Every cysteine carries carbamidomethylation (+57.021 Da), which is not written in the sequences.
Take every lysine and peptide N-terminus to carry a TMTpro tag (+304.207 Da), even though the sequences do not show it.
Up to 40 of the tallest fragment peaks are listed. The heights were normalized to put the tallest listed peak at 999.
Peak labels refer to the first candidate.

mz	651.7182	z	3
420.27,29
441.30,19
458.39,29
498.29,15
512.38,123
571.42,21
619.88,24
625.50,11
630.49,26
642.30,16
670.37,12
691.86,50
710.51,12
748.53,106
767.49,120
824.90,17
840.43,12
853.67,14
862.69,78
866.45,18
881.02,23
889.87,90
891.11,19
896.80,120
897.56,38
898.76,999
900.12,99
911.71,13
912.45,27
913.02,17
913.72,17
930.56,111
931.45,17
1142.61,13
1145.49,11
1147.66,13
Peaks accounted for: 458.39 -> y4 | 571.42 -> y5 +L | 930.56 -> y8 +PYV | 767.49 -> y11²⁺ +NGK | 420.27 -> b1 +D | 691.86 -> b7²⁺ | 748.53 -> b8²⁺ +L | 889.87 -> b11²⁺ +PSV | 912.45 -> y8-H2O | 881.02 -> b11-H2O²⁺ | 512.38 -> b4²⁺ or y11³⁺ | 931.45 -> y8 M+1
Matches:
- DNGKPYVLPSVR	99%
Molecular formula: C76[13C]14H147N19[15N]4O24
Error: -0.6 ppm
Species: Mus musculus
Specificity: one end was not made by the enzyme

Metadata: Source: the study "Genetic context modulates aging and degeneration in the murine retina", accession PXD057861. The sample was taken from Mus musculus. Conditions of this sample: material: retina; mixed conditions: nine mouse strains at 4, 12 and 18 months, both sexes, plus pooled carrier channel. The sample was digested using trypsin. The peptide ions were fragmented by CID; the mass spectrometer was Orbitrap Eclipse. Fragment m/z values are accurate only to about 0.5.